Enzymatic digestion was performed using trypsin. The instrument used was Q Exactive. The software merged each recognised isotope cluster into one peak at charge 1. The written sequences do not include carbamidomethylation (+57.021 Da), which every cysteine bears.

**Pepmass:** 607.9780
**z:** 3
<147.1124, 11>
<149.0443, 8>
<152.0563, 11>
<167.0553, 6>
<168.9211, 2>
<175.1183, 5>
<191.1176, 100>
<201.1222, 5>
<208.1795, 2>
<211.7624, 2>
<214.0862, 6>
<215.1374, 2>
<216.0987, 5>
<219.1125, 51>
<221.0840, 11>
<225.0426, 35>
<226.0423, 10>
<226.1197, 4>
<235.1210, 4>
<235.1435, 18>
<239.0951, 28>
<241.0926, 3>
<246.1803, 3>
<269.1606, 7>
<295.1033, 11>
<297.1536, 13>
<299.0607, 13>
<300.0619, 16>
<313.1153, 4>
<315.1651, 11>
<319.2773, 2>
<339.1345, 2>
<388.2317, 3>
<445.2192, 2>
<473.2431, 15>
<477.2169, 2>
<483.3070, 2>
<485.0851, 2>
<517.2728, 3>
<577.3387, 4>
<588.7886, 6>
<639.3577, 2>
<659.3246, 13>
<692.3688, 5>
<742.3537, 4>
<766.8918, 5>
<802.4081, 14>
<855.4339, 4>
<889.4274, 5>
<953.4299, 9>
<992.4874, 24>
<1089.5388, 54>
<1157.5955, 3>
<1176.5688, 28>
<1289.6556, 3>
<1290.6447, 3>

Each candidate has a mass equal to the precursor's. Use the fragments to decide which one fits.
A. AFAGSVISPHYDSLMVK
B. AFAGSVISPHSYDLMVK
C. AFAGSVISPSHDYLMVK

Best fit: A

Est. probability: 99%
Annotated peaks: a2 (191.1176); y9 (1089.5388); b2 (219.1125); y10 (1176.5688); y8 (992.4874); y15²⁺ (802.4081); AGSV internal (315.1651); y1 (147.1124); y10²⁺ (588.7886); AGS internal (216.0987); y14²⁺ (766.8918); IS internal (201.1222); y6 (692.3688); y5 (577.3387); y7 (855.4339); PH internal (235.1210); y11 (1289.6556); y2 (246.1803)